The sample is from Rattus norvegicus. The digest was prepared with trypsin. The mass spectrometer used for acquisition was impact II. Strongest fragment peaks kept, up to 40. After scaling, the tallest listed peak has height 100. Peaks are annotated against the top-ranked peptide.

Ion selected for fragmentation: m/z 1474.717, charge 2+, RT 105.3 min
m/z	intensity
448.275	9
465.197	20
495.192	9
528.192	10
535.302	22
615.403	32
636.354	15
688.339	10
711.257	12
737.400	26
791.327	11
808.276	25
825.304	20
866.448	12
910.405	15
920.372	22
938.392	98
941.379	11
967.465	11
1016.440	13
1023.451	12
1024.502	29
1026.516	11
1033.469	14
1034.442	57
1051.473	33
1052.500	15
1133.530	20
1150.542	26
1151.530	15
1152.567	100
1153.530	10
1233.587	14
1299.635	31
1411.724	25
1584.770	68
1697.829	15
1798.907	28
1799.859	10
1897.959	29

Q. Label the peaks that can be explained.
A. {"448.275": "y4", "535.302": "y5 +S", "636.354": "y6 +T", "737.400": "y7 +T", "866.448": "y8 +E", "1024.502": "y10 +GT", "1152.567": "y12 +GA", "1299.635": "y13 +F", "1584.770": "y16 +GDL", "1697.829": "y17 +I", "1798.907": "y18 +T", "1897.959": "y19 +V", "465.197": "b4", "711.257": "b6 +MD", "825.304": "b7 +N", "938.392": "b8 +L", "1051.473": "b9 +I", "1150.542": "b10 +V", "808.276": "b7-17", "920.372": "b8-18", "1033.469": "b9-18", "1034.442": "b9-17", "1233.587": "b11-18", "495.192": "int(FTMD)"}

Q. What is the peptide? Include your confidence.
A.
1) SEFTMDNLIVTIGDLFGAGTETTSSTIK | secure

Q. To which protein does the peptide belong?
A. Cytochrome P450 2C70 (Cyp2c70, P19225), residues 279 to 306 (not unique: other genes encoding it, 1).

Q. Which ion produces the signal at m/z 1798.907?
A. For m/z 1798.907, the assignment is y18: the last 18 residues (TIGDLFGAGTETTSSTIK), charge 1+.